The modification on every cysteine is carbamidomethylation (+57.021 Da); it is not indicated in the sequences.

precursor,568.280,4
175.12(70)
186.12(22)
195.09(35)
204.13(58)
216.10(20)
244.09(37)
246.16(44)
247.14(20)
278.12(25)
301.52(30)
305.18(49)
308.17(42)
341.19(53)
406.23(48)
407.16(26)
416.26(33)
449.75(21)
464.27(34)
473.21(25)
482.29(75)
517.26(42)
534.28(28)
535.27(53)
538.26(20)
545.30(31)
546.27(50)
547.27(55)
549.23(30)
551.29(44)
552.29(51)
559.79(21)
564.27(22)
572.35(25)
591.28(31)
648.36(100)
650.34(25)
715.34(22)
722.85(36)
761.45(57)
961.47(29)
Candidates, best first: {"KYNEYKSQDSEHLLETTGK": "90%"}
Modifications: none
Calculated mass: 2269.0863 Da
Explained intensity: 33%
Cleavages seen: 8 of 18
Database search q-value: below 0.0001
Precursor neutral mass: 2269.091 Da
Peak labels: y2-H2O at 186.12 | y2 at 204.13 | y3 at 305.18 | y4 at 406.23 | YNE internal at 407.16 | y8++ at 449.75 | y5-H2O at 517.26 | y5 at 535.27 | y6 at 648.36 | y13++ at 722.85 | y7 at 761.45

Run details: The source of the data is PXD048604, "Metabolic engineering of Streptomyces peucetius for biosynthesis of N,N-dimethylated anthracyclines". The sample analysed here came from Streptomyces peucetius subsp. caesius. Enzyme: trypsin. Run on Q Exactive HF, fragmented with HCD.